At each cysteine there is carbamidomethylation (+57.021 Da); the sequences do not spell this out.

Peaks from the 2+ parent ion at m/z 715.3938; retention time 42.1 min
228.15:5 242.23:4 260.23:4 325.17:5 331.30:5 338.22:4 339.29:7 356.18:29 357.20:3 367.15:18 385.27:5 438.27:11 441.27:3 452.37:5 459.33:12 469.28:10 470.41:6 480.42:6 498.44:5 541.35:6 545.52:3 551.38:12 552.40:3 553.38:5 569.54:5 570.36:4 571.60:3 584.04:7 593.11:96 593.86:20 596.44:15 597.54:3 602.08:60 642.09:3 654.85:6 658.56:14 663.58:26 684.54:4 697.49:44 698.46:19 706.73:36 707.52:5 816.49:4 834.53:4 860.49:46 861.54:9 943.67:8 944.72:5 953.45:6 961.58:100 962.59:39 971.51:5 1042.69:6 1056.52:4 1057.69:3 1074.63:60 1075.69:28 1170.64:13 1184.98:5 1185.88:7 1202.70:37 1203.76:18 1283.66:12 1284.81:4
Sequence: NIQITYTHAQLK 99%
Formula: C64H104N18O19
Calculated mass: 1428.7725 Da
Share of listed intensity explained: 70%
Backbone bonds with an ion: 11 of 11
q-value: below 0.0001
From protein: DUF1806 family protein (NWMN_0531, A0A0H3K6H0)
Observed mass: 1428.773 Da
Stretches of unproven order: none
What each peak is:
- 961.58: y8
- 602.08: y10^2+
- 1074.63: y9
- 860.49: y7
- 697.49: y6
- 962.59: y8 13C
- 1202.70: y10
- 706.73: p-18^2+
- 356.18: b3
- 1075.69: y9 13C
- 698.46: y6 13C
- 1203.76: y10 13C
- 596.44: y5
- 658.56: y11^2+
- 1170.64: b10
- 1283.66: b11
- 459.33: y4
- 469.28: b4
- 861.54: y7 13C
- 339.29: b3-17
- 953.45: b8-18
- 1042.69: b9
- 971.51: b8
- 553.38: b5-17
- 452.37: b4-17
- 228.15: b2
- 1284.81: b11 13C
- 338.22: b3-18
- 816.49: b7-18
- 260.23: y2
- 570.36: b5
- 242.23: y2-18
- 834.53: b7
- 1056.52: y9-18
- 357.20: b3 13C
- 597.54: y5 13C

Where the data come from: Sampled organism(s): Staphylococcus aureus subsp. aureus str. Newman. Digest: trypsin. MS2 fragmentation method: CID. Fragment tolerance: 0.5 m/z.